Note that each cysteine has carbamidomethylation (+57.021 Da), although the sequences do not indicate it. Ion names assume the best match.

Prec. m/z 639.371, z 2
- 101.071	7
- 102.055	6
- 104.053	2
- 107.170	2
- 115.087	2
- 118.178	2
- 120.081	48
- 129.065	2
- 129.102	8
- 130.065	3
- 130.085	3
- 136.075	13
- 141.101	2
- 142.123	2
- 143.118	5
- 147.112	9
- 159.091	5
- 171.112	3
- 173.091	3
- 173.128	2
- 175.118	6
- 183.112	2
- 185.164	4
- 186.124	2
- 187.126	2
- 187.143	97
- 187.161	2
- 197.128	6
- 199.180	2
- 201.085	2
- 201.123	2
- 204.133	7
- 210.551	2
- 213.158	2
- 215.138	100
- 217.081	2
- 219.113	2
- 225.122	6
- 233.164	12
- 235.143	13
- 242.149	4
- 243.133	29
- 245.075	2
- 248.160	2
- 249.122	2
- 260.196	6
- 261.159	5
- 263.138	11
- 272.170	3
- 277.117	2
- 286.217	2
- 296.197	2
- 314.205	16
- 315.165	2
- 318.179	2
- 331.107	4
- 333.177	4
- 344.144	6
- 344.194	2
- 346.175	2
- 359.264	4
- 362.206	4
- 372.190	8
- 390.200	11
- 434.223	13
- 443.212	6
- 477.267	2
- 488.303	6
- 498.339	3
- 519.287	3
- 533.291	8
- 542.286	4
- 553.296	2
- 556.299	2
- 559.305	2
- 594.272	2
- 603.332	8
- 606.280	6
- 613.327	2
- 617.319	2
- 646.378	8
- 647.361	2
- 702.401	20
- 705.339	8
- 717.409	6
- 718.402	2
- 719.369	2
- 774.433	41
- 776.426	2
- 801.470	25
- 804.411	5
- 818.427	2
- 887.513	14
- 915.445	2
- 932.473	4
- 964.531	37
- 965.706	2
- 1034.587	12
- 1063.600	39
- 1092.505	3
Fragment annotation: 147.112 [y1], 260.196 [y2], 359.264 [y3], 488.303 [y4], 603.332 [y5], 702.401 [y6], 801.470 [y7], 964.531 [y8], 1063.600 [y9], 215.138 [b2], 314.205 [b3], 477.267 [b4], 129.102 [y1-H2O], 130.085 [y1-NH3], 197.128 [b2-H2O], 296.197 [b3-H2O], 187.143 [a2], 185.164 [internal IV-CO], 213.158 [internal IV], 217.081 [internal DE-CO], 235.143 [internal VY-CO], 245.075 [internal DE], 263.138 [internal VY], 344.144 [internal VDE], 362.206 [internal VYV], 443.212 [internal VVDE], 102.055 [imm. E], 136.075 [imm. Y]
Putative peptide: TIVYVVDEVLK
Reliability: almost certain
PTMs: none
Chemical formula: C60H100N12O18
Monoisotopic mass: 1276.7279 Da
Share of listed intensity explained: 54%
Bond coverage: 9 of 10
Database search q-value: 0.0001
Source protein: N-acetyltransferase domain-containing protein (AXG93_1952s1120, A0A176WNW5)
Organism: Marchantia polymorpha
Order not shown by the fragments: T1-I2

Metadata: Sample organism: Marchantia polymorpha. Conditions of this sample: run type: fraction series; material: thallus with rhizoids; pooled conditions: Tak-1, Tak-2, Mpfer-1, Mpmri-1; extract: strong cation exchange fractionation; fraction: SCX fraction 7. Proteins were subjected to digestion with trypsin. Acquisition details: instrument Q Exactive Plus, fragmentation HCD.